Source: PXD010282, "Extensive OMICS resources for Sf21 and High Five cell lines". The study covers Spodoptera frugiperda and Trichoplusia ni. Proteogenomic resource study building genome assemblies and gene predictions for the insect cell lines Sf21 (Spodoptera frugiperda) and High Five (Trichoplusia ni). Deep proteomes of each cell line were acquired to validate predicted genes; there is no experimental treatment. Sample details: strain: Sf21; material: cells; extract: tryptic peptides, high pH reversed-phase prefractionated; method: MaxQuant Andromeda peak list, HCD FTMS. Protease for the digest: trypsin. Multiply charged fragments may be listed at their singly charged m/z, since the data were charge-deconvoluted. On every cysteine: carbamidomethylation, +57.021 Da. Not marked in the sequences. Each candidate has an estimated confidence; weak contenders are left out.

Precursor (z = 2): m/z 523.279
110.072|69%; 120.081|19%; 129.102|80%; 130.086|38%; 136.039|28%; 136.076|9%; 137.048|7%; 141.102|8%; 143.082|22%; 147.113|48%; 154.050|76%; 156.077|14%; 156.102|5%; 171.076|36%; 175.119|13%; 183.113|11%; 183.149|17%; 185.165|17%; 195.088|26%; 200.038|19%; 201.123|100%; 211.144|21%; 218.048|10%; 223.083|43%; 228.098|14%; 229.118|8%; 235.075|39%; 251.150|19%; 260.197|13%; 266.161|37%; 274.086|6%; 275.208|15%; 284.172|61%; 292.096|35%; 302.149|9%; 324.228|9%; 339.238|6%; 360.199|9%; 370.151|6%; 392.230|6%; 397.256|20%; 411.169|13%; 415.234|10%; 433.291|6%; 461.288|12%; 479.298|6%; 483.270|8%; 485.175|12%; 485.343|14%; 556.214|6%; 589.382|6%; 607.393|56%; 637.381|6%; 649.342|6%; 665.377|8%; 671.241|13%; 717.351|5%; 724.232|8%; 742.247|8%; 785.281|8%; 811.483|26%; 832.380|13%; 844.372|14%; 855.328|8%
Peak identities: y1 147.11, y2 284.17, y3 397.26, y5 607.39, y7 811.48, b2 235.08, b3 292.10, y1-H2O 129.10, y1-NH3 130.09, y2-H2O 266.16, b2-CH4SO 171.08, b3-CH4SO 228.10, b3-H2O 274.09, int. GFP 302.15, int. PII 324.23, int. GFPI 415.23, int. PIIH 461.29, immonium H 110.07, immonium F 120.08
Best match: SM[Oxidation]GFPIIHK 0.99
Modifications: oxidation on M2
Calculated mass: 1044.5426 Da
Bonds covered: 6 of 8
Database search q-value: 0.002
Order taken from the database: S1-M2, P5-I6